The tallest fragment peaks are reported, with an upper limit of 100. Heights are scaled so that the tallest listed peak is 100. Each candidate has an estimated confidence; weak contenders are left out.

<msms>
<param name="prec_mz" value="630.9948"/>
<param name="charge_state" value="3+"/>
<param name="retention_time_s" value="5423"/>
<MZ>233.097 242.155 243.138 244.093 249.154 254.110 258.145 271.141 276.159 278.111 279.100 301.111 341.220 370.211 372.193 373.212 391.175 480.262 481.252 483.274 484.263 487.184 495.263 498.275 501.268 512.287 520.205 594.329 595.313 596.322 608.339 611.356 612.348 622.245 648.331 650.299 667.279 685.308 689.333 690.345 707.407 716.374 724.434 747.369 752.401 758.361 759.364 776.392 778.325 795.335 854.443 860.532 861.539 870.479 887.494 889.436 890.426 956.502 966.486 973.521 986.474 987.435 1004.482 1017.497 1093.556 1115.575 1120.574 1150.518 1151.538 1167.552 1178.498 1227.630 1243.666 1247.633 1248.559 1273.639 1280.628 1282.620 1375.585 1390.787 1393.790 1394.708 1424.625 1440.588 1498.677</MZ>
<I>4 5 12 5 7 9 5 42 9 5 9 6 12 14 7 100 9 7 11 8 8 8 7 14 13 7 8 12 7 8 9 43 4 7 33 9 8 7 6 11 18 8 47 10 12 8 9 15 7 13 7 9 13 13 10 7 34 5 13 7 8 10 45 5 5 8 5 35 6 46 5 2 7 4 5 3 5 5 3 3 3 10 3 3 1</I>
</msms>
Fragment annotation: [(254.110, "b3-17"), (258.145, "y2-18"), (271.141, "b3"), (276.159, "y2"), (341.220, "int VQL"), (370.211, "b4"), (373.212, "y3"), (480.262, "b5-18"), (498.275, "b5"), (501.268, "y4"), (594.329, "b6-17"), (611.356, "b6"), (648.331, "y5"), (707.407, "b7-17"), (724.434, "b7"), (759.364, "y6-17"), (776.392, "y6"), (870.479, "b8-17"), (887.494, "b8"), (890.426, "y7"), (986.474, "y8-18"), (987.435, "y8-17"), (1004.482, "y8"), (1115.575, "b10"), (1150.518, "y9-17"), (1167.552, "y9"), (1243.666, "b11"), (1280.628, "y10")]
What it could be: {"NGVVQLIYNNQFQPEK": 0.99}
Mods: none
Elemental formula: C85H131N23O26
Calculated monoisotopic mass: 1889.9636 Da
Precursor error: -0.5 ppm
Intensity explained: 62%
Backbone bonds with an ion: 12 of 15
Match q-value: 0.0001

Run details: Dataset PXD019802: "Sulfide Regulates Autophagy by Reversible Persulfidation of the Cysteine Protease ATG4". Sample origin: Arabidopsis thaliana. Sample conditions: genotype: wild type; material: leaf; treatment: abscisic acid; time: 3 h; medium: soil; extract: persulfidated proteins (tag-switch, streptavidin enrichment). Protein digestion was performed with trypsin. MS/MS acquired on TripleTOF 5600.